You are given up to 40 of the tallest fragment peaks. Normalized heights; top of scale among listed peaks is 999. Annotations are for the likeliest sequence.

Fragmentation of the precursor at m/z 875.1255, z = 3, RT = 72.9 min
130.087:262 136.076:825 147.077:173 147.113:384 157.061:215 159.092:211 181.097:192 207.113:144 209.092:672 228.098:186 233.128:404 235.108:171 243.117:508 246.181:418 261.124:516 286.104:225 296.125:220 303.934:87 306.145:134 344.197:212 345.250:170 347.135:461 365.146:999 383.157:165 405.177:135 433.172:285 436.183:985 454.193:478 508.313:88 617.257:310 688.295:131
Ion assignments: 130.087 is y1-17, 136.076 is immonium Y, 147.113 is y1, 159.092 is immonium W, 181.097 is a2, 207.113 is int AY-28, 209.092 is b2, 235.108 is int AY, 246.181 is y2, 296.125 is b3, 306.145 is int AYA, 345.250 is y3, 365.146 is b4-18, 383.157 is b4, 436.183 is b5-18, 454.193 is b5, 508.313 is y4, 617.257 is b6, 688.295 is b7
Top candidate: [Gln->pyro-Glu]-QPSSAYAAFLSRPPSTWLTAYVVK [90%]
Modified residues: cyclisation to pyroglutamate on the N-terminus | Intensity explained: 67% | Species: Equus caballus | Neutral mass: 2622.355 Da | Stretches of unproven order: Q1-P2, A8-A20

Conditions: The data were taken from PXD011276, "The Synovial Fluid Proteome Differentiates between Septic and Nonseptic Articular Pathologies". The sample was sourced from Equus caballus. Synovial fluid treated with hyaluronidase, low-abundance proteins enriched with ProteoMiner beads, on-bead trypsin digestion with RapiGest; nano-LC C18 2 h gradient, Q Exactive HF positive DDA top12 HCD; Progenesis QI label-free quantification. Recorded for this sample: material: synovial fluid; health: healthy; collection: post mortem, abattoir; extract: ProteoMiner low-abundance protein enrichment, on-bead tryptic digest. The peptides result from digestion with trypsin.